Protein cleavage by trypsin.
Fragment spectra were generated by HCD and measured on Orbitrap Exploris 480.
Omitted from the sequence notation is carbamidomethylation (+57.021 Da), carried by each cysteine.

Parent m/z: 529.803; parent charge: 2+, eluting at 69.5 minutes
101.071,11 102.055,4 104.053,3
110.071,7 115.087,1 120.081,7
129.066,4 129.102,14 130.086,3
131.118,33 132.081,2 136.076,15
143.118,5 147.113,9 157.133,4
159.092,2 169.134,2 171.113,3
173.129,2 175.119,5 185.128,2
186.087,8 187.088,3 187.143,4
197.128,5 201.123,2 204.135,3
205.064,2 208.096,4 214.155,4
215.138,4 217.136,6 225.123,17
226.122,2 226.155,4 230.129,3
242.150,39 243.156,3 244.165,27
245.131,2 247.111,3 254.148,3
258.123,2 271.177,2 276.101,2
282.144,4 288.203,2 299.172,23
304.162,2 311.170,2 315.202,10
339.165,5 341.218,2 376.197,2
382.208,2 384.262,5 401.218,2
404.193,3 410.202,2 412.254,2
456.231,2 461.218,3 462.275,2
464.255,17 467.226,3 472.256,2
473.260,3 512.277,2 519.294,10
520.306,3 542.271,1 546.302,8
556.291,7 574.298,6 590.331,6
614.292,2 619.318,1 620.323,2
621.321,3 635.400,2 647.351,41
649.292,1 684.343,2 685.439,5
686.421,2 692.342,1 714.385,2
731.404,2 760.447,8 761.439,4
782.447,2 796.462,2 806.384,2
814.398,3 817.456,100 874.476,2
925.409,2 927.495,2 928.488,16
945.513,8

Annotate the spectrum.
147.113 y1; 244.165 y2; 315.202 y3; 462.275 y4; 519.294 y5; 590.331 y6; 647.351 y7; 817.456 y9; 945.513 y10; 473.260 y10++; 242.150 b2; 299.172 b3; 412.254 b4; 129.102 y1-H2O; 130.086 y1-NH3; 226.155 y2-H2O; 928.488 y10-NH3; 225.123 b2-NH3; 282.144 b3-NH3; 214.155 a2; 271.177 a3; 384.262 a4; 129.066 int. GA; 143.118 int. GI-CO; 171.113 int. GI; 186.087 int. QG; 101.071 imm Q; 120.081 imm F

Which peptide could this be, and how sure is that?
IQGIGAGFAPK, high

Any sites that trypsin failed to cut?
There are none.

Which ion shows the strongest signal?
Identity of m/z 817.456: y9 - the last 9 residues (GIGAGFAPK), charge 1+.

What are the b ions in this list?
b2, b3 and b4.

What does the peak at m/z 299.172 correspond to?
m/z 299.172 = b3; the first 3 residues (IQG), charge 1+.